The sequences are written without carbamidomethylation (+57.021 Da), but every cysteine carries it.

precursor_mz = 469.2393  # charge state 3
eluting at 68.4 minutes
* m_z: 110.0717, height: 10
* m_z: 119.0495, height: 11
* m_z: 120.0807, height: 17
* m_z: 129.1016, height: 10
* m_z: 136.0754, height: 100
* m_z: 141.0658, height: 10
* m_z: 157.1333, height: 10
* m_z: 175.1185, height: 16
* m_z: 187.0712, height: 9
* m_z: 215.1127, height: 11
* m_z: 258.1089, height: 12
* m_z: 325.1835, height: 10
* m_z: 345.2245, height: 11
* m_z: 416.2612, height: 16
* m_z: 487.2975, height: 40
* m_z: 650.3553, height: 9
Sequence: ADAIAQDAYAAIGR 99%
Chemical formula: C60H96N18O21; Mass error: -2.6 ppm; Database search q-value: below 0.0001; Order not fixed by the main ion series: A1-D2, I4-A8, I12-G13
Identified fragments:
* m_z: 110.0717, height: 10, ion: unknown
* m_z: 119.0495, height: 11, ion: unknown
* m_z: 120.0807, height: 17, ion: unknown
* m_z: 129.1016, height: 10, ion: unknown
* m_z: 136.0754, height: 100, ion: immonium Y
* m_z: 141.0658, height: 10, ion: unknown
* m_z: 157.1333, height: 10, ion: unknown
* m_z: 175.1185, height: 16, ion: y1
* m_z: 187.0712, height: 9, ion: b2
* m_z: 215.1127, height: 11, ion: y2-NH3
* m_z: 258.1089, height: 12, ion: b3
* m_z: 325.1835, height: 10, ion: unknown
* m_z: 345.2245, height: 11, ion: y3
* m_z: 416.2612, height: 16, ion: y4
* m_z: 487.2975, height: 40, ion: y5
* m_z: 650.3553, height: 9, ion: y6

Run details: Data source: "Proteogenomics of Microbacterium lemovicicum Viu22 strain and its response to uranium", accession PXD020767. Material from Microbacterium sp. LEw-1055 was analysed. Proteins separated by SDS-PAGE, bands sliced and digested with trypsin; peptides analysed by nanoLC-MS/MS on a Q Exactive HF with a 180-min gradient. Sample conditions: strain: Viu22. Digestion of the proteins employed trypsin. Run on Q Exactive HF.